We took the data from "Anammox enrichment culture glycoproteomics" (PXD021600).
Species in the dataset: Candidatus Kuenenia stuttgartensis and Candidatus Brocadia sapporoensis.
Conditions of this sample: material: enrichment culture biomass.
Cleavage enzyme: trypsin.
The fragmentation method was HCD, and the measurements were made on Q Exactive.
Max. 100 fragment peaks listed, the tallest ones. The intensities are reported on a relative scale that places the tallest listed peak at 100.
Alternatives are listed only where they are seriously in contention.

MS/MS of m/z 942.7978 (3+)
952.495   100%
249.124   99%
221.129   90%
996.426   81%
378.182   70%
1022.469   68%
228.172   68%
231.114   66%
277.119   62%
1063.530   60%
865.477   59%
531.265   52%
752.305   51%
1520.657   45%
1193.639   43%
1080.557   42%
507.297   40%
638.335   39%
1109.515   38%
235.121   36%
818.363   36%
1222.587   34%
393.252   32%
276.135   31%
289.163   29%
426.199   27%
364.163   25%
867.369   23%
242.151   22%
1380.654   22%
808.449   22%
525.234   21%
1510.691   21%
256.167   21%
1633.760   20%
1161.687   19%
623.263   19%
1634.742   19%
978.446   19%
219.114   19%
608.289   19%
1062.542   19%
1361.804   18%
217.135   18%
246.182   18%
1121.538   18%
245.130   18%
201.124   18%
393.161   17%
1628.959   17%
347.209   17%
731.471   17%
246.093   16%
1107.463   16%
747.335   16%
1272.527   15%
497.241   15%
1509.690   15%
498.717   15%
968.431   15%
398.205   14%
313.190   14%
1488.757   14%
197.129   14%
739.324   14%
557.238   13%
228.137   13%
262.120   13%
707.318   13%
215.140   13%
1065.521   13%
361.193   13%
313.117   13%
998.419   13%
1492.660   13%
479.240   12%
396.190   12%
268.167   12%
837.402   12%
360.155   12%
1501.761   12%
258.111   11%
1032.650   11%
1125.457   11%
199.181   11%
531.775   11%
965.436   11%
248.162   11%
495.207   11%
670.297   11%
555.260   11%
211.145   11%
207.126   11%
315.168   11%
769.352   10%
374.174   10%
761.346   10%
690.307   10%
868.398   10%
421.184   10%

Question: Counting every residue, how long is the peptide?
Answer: It contains 24 residues.

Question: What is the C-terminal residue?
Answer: It is lysine (K).

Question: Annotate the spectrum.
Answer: 952.495 y9; 249.124 b2; 221.129 a2; 378.182 b3-H2O; 228.172 y2-H2O; 231.114 b2-H2O; 277.119 internal FE; 1063.530 y10-NH3; 865.477 y8; 752.305 internal PHEMQE; 1520.657 b12; 1193.639 y11; 1080.557 y10; 507.297 y4; 638.335 y5; 235.121 internal PH; 393.252 y3; 364.163 internal PHE; 242.151 internal IQ; 808.449 y7; 525.234 b4; 1633.760 b13; 623.263 internal PHEMQ; 608.289 internal PFPHE; 1062.542 y10-H2O; 217.135 internal PF-CO; 246.182 y2; 245.130 internal PF; 393.161 internal MNF; 246.093 internal MN; 497.241 a4; 197.129 y3++; 739.324 internal PFPHEM; 228.137 internal GGL; 262.120 internal NF; 1492.660 a12; 479.240 internal PFPH; 396.190 b3; 258.111 internal QE; 531.775 y10-H2O++; 495.207 internal PHEM; 207.126 internal PH-CO; 315.168 internal SGGL; 769.352 b6; 374.174 internal FEP

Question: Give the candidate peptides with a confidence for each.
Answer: FTFEPFPHEMQEIIQSGGLMNFVK (0.99)
Looks chimeric with: AFGVEGTTVGFATDGANNR (2+, m/z 942.45): 219.114 b2; 276.135 b3; 289.163 y2; 531.265 y5; 1022.469 y10; 1121.538 y11; 1222.587 y12; 1380.654 y14; 1509.690 y15